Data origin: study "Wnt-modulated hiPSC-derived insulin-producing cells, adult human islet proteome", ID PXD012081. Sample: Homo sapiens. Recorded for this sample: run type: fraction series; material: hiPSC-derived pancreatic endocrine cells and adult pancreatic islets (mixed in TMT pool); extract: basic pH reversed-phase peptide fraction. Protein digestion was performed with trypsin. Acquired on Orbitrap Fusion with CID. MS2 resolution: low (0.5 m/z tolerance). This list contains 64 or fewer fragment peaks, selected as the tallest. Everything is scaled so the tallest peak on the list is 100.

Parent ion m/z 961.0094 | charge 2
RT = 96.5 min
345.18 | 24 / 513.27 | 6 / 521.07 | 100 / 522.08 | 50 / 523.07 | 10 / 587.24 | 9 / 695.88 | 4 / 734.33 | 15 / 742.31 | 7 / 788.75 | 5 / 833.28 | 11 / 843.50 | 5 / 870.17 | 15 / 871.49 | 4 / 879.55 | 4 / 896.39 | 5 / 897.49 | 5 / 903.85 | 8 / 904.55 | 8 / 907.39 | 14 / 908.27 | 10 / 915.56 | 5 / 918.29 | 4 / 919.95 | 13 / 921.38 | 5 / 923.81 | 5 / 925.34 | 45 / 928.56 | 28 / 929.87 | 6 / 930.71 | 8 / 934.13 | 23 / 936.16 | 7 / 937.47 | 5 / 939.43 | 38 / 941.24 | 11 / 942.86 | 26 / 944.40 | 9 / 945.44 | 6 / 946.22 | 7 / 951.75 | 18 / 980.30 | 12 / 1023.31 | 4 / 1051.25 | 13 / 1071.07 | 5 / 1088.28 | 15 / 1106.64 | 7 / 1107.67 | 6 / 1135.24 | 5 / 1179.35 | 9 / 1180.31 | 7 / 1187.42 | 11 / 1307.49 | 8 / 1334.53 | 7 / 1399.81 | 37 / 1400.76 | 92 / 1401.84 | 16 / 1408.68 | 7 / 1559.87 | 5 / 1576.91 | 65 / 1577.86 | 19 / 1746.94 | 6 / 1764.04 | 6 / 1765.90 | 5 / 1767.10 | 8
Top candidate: (+229.16)-DPATQQAFVFGQNLR (confident)
Modifications: a TMT 6/10/11-plex tag on the N-terminus
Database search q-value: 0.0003
Protein match: Ran-binding protein 3 (RANBP3, Q9H6Z4)
Species: Homo sapiens
Observed mass: 1920.004 Da
Order not shown by the fragments: P2-A3, G11-L14
Annotated peaks:
m/z 1576.91: y14
m/z 345.18: b1
m/z 1577.86: y14 isotope
m/z 951.75: prec-H2O 2+
m/z 870.17: b6
m/z 734.33: y6
m/z 1088.28: b8
m/z 1051.25: y9
m/z 980.30: y8
m/z 833.28: y7
m/z 941.24: b7
m/z 1187.42: b9
m/z 1179.35: y10
m/z 587.24: y5
m/z 1307.49: y11
m/z 1408.68: y12
m/z 742.31: b5
m/z 1180.31: y10 isotope
m/z 1334.53: b10
m/z 1746.94: b14
m/z 788.75: y14 2+